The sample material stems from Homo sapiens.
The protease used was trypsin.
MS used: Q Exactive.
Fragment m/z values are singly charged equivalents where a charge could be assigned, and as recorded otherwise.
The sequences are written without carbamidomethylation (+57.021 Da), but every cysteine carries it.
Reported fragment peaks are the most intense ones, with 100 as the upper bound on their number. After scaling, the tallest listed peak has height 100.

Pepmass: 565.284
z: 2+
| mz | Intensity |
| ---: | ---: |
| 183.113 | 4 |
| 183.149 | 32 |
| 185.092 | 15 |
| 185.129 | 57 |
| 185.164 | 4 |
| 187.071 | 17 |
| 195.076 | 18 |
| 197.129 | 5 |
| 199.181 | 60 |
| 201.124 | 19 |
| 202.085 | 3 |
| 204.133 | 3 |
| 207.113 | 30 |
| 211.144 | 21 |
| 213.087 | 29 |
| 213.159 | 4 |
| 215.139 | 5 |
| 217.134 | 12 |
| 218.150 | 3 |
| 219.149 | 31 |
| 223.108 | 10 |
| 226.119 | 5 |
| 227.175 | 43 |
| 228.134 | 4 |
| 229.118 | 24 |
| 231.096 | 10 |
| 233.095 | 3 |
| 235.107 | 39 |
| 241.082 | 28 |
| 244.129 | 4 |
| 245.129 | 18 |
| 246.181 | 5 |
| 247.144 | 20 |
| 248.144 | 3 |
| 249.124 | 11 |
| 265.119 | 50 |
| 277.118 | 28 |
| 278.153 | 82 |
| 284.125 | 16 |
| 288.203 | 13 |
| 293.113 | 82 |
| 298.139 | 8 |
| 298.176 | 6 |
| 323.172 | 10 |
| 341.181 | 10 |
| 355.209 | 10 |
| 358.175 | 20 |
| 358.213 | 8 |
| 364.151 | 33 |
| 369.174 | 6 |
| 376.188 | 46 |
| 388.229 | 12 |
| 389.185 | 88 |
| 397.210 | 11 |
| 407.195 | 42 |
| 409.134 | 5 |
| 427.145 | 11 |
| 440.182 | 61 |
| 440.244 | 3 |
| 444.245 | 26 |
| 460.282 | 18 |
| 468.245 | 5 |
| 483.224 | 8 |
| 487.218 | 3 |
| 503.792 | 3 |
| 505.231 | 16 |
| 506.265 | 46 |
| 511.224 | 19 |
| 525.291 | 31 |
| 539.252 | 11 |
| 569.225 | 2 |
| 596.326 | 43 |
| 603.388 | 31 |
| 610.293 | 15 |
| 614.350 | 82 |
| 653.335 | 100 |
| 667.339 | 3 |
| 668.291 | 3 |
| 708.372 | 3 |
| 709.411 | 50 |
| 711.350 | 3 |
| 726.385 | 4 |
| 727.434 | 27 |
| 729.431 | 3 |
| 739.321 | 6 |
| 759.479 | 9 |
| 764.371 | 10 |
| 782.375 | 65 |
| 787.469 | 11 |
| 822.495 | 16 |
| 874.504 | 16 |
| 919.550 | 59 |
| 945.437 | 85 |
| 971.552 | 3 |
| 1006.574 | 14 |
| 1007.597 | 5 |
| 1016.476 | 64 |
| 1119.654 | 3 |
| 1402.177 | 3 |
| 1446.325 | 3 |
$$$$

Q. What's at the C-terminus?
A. K, that is, lysine.

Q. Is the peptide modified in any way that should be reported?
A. No, there is none to report.

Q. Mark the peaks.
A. 278.153 (y2); 407.195 (y3); 506.265 (y4); 653.335 (y5); 782.375 (y6); 945.437 (y7); 1016.476 (y8); 185.129 (b2); 389.185 (y3-18); 764.371 (y6-18); 358.175 (EFV-18 internal); 364.151 (AYE internal); 376.188 (EFV internal); 440.182 (YEF internal); 505.231 (EFVE internal); 539.252 (YEFV internal)

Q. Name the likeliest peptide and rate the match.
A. IAYEFVEMK
How sure: near certain

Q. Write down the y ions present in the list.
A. y2, y3, y4, y5, y6, y7 and y8.

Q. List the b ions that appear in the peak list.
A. b2.

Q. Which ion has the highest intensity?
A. That peak, m/z 653.335, is y5: the last 5 residues (FVEMK), charge 1+.

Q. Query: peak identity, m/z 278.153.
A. m/z 278.153 is y2: the last 2 residues (MK), charge 1+.